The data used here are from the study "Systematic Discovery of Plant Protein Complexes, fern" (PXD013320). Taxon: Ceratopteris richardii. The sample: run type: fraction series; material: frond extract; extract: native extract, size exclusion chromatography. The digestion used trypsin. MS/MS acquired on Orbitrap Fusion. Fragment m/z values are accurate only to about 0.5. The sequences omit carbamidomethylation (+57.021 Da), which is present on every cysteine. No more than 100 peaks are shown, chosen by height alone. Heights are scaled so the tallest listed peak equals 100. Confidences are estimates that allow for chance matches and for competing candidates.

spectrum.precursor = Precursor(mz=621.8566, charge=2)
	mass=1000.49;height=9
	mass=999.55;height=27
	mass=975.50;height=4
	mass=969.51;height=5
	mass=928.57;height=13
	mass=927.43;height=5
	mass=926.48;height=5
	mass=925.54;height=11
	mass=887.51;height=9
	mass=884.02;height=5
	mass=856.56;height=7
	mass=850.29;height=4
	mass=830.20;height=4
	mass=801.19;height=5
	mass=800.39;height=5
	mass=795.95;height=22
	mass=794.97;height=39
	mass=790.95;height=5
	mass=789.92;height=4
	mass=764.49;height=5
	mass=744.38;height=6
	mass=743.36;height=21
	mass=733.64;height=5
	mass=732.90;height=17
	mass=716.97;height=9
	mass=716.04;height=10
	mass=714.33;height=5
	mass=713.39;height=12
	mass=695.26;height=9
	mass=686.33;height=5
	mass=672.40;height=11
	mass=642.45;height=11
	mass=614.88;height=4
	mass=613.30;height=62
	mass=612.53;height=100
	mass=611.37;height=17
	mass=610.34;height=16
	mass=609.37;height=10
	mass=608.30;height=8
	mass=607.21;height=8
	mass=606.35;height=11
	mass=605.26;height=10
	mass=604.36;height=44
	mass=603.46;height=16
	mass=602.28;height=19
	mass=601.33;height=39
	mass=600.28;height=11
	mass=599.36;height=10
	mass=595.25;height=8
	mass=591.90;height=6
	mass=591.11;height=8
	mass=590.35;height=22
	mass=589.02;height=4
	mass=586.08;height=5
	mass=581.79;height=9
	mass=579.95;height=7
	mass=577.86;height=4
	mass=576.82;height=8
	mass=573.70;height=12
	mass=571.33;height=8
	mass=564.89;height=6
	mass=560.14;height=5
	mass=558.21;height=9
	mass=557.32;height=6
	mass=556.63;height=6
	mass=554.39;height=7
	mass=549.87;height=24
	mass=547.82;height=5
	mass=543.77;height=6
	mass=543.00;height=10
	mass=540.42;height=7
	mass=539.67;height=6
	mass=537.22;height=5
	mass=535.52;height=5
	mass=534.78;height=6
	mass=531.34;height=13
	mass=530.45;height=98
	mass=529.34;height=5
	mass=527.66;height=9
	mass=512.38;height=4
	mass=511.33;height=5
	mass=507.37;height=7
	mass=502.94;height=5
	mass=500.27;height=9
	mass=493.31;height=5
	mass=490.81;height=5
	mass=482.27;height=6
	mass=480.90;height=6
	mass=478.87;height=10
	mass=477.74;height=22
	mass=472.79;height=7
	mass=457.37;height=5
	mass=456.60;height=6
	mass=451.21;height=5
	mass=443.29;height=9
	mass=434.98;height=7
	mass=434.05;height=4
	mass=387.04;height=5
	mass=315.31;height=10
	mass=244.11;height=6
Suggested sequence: SSVLIAAASQAPK
Match confidence: 0.99
Runners-up: none found
Theoretical neutral mass: 1241.6980 Da; Matched intensity: 38%; Protein: AB hydrolase-1 domain-containing protein (KP509_20G031500, A0A8T2SE84); Species: Ceratopteris richardii; Precursor neutral mass: 1241.699 Da; Residues whose order the peaks leave open: S1-V3, P12-K13
Ion assignments: 244.11 y2, 315.31 y3, 443.29 y4, 530.45 y5, 601.33 y6, 672.40 y7, 743.36 y8, 856.56 y9, 969.51 y10, 500.27 b5, 571.33 b6, 642.45 b7, 713.39 b8, 800.39 b9, 928.57 b10, 999.55 b11, 482.27 b5-H2O, 612.53 prec-H2O²⁺, 531.34 y5 M+1, 602.28 y6 M+1, 714.33 b8 M+1, 744.38 y8 M+1, 1000.49 b11 M+1